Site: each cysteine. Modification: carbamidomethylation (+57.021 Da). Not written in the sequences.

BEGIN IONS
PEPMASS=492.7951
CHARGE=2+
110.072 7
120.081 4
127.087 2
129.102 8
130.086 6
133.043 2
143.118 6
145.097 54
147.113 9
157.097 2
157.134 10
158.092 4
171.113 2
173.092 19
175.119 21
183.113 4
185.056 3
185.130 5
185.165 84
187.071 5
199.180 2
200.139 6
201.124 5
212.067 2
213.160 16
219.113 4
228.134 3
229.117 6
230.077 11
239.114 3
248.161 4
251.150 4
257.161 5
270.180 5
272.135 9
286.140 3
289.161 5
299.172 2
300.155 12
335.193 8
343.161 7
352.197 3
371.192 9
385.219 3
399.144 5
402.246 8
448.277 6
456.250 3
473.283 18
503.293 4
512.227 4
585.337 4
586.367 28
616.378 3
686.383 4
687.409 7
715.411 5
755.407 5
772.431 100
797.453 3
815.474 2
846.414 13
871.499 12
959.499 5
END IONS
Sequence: LVGELAINR
Chance of being right: 0.99
Alternatives: -
Mods: none; Molecular formula: C43H77N13O13; Precursor error: -0.7 ppm
Interpreted peaks: 175.119 (y1), 289.161 (y2), 402.246 (y3), 473.283 (y4), 586.367 (y5), 715.411 (y6), 772.431 (y7), 871.499 (y8), 213.160 (b2), 270.180 (b3), 158.092 (y1-NH3), 272.135 (y2-NH3), 385.219 (y3-NH3), 755.407 (y7-NH3), 185.165 (a2), 129.102 (internal-VG-CO), 157.097 (internal-VG), 157.134 (internal-LA-CO), 185.130 (internal-LA), 187.071 (internal-GE), 200.139 (internal-IN-CO), 228.134 (internal-IN), 286.140 (internal-VGE), 299.172 (internal-AIN), 300.155 (internal-GEL), 371.192 (internal-GELA)

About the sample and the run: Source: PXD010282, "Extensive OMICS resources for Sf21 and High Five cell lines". Species in the dataset: Spodoptera frugiperda and Trichoplusia ni. Conditions of this sample: strain: Sf21; material: cells; extract: tryptic peptides, high pH reversed-phase prefractionated; method: MaxQuant Andromeda peak list, HCD FTMS. Proteins were cut into peptides with trypsin. Fragment m/z values are singly charged equivalents where a charge could be assigned, and as recorded otherwise.